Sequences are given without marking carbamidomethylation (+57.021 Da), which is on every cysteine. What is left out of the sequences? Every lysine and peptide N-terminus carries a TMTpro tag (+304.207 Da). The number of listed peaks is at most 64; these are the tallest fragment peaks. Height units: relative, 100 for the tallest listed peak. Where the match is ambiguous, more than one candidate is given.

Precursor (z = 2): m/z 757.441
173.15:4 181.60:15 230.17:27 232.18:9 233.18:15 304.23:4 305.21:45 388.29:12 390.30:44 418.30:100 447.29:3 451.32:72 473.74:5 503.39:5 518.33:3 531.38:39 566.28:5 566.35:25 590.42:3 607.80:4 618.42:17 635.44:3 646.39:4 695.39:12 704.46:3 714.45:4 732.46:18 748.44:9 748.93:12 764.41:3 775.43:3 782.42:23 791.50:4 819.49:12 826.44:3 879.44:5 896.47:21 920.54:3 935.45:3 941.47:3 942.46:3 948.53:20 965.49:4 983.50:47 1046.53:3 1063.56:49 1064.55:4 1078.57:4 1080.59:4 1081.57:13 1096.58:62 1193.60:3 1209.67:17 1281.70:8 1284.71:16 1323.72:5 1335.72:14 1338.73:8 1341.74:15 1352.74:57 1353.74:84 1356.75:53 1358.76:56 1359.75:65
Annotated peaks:
* 451.32 = y1 +K
* 566.35 = y2 +D
* 695.39 = y3 +E
* 782.42 = y4 +S
* 896.47 = y5 +N
* 983.50 = y6 +S
* 1096.58 = y7 +L
* 418.30 = b1 +I
* 531.38 = b2 +L
* 618.42 = b3 +S
* 732.46 = b4 +N
* 819.49 = b5 +S
* 948.53 = b6 +E
* 1063.56 = b7 +D
* 764.41 = y4-H2O
* 879.44 = y5-NH3
* 965.49 = y6-H2O
* 1078.57 = y7-H2O
* 714.45 = b4-H2O
* 1046.53 = b7-NH3
* 390.30 = a1
* 503.39 = a2
* 590.42 = a3
* 704.46 = a4
* 791.50 = a5
* 920.54 = a6
* 748.44 = precursor-H2O^2+
* 748.93 = precursor-NH3^2+
* 305.21 = whole tag
ID: ILSNSEDK
Estimated confidence: confident, 99%
Next best: nothing close
Modified residues: only the fixed ones
Molecular formula: C53[13C]14H114N12[15N]4O22
Share of listed intensity explained: 55%
Bonds covered: 7 of 7
Protein match: Coatomer subunit alpha (Copa, Q8CIE6)
Species: Mus musculus
Order not fixed by the main ion series: none

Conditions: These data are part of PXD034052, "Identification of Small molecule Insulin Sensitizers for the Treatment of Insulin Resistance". The sample was obtained from Mus musculus. The sample: multiplex: pooled TMTpro-16plex channels of mixed experimental conditions. enzyme=trypsin. Spectra were recorded on Orbitrap Eclipse using HCD fragmentation.